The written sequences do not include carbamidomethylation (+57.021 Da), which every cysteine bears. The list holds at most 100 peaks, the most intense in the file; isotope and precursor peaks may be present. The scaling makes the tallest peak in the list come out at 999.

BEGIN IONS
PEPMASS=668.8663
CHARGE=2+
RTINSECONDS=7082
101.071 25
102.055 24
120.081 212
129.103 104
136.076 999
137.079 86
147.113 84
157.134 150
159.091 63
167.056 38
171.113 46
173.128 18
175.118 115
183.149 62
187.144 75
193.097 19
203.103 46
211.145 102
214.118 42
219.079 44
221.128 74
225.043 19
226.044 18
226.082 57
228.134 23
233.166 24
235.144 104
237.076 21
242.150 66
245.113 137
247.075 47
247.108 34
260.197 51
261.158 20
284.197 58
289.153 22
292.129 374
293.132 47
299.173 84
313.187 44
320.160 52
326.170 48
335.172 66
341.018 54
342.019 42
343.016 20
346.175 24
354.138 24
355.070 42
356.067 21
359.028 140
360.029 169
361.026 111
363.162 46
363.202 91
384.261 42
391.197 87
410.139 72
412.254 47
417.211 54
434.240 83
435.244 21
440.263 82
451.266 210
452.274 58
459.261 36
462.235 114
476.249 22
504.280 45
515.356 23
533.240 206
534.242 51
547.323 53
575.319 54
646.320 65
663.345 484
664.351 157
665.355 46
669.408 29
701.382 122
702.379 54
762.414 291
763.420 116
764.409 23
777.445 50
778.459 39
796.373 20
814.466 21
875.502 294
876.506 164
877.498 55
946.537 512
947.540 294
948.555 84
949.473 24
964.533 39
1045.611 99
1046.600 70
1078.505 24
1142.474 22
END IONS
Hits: {"AGYVALVPDLYR": "99%"}
Formula: C63H97N15O17
Error: -0.5 ppm
Cleavages seen: 7 of 11
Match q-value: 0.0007
Measured neutral mass: 1335.718 Da
Specificity: one end was not made by the enzyme
Peaks accounted for:
mz,ion
101.07,a2
136.08,imm. Y
137.08,imm. Y 13C
171.11,VA internal
175.12,y1
284.20,VAL internal
292.13,b3
293.13,b3 13C
320.16,GYV internal
326.17,PDL internal
363.20,a4
391.20,b4
434.24,y3-NH3
435.24,y3-NH3 13C
451.27,y3
452.27,y3 13C
462.24,b5
547.32,a6
575.32,b6
646.32,y5-NH3
663.35,y5
664.35,y5 13C
665.36,y5 13C2
762.41,y6
763.42,y6 13C
875.50,y7
876.51,y7 13C
946.54,y8
947.54,y8 13C
1045.61,y9

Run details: Enzyme: trypsin. Fragmentation by HCD; spectra measured on Q Exactive HF.